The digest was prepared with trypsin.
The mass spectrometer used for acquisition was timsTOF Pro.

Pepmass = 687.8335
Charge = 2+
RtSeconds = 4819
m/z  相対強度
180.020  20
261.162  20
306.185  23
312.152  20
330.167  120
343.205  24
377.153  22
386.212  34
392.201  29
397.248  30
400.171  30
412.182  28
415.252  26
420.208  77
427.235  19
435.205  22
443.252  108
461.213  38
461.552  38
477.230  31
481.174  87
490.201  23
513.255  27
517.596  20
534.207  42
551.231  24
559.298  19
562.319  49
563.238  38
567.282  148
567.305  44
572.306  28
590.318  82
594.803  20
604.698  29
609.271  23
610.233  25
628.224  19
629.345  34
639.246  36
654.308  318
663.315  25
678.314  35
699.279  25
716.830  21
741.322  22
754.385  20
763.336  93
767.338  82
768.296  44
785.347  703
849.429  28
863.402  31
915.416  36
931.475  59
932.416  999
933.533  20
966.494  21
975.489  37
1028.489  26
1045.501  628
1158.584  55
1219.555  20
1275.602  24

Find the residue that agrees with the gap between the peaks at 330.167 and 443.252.
A difference of 113.085 is observed; it matches leucine or isoleucine (L/I), residue mass 113.084.

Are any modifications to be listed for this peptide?
No modification to report.

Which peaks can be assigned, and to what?
| m/z | ion |
|---|---|
| 261.162 | LF internal |
| 312.152 | b3-18 |
| 330.167 | b3 |
| 392.201 | LFM internal |
| 415.252 | a4 |
| 420.208 | y4 |
| 443.252 | b4 |
| 481.174 | MSFD internal |
| 562.319 | a5 |
| 567.282 | y5 |
| 572.306 | b5-18 |
| 590.318 | b5 |
| 654.308 | y6 |
| 767.338 | y7-18 |
| 785.347 | y7 |
| 932.416 | y8 |
| 1045.501 | y9 |
| 1158.584 | y10 |

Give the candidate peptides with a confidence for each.
1. TDILFMSFDASK | 99%

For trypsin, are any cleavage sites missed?
No.

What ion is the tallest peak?
The ion observed at m/z 932.416 is y8. It represents the last 8 residues (FMSFDASK), charge 1+.

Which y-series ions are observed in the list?
y4, y5, y6, y7, y8, y9 and y10.